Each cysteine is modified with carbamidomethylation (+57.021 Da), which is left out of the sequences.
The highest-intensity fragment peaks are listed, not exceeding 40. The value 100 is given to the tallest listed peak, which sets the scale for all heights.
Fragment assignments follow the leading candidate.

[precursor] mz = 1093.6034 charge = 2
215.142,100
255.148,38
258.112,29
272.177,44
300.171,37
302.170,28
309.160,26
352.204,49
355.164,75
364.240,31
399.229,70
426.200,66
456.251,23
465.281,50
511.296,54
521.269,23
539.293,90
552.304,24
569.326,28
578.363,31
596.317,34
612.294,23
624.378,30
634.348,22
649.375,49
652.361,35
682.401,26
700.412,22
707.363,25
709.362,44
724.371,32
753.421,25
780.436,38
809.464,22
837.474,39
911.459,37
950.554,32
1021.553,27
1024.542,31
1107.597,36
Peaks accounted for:
mz,ion
215.142,y2 +PV
302.170,y3 +S
399.229,y4 +P
649.375,y6 +HL
1107.597,y10
300.171,b2 +WL
707.363,b7-H2O
272.177,a2
258.112,internal AGE
352.204,internal TIH
355.164,internal PAGE
364.240,internal IHL
426.200,internal PAGEA
465.281,internal ITIH
539.293,internal PAGEAL
First choice: WLPAGEALLQMITIHLPSPV (strong)
Modified residues: none
Elemental formula: C103H164N24O26S
Calculated monoisotopic mass: 2185.1969 Da
Error: -2.1 ppm
Share of listed intensity explained: 50%
Measured neutral mass: 2185.192 Da
Peptide ends: one end was not made by the enzyme
Order not shown by the fragments: W1-L2, P3-Q10, M11-I14, H15-L16, P19-V20

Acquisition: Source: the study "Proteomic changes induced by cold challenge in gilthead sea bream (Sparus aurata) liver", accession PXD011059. The sample was taken from Sparus aurata. Conditions of this sample: material: liver (pool of three fish); time: t0 (start, 18 °C); medium: experimental feed formulation; setting: recirculating aquaculture system tanks; extract: urea/thiourea/CHAPS protein extract, filter-aided tryptic digest. Digested with trypsin. Spectrometer: Q-Tof Ultima.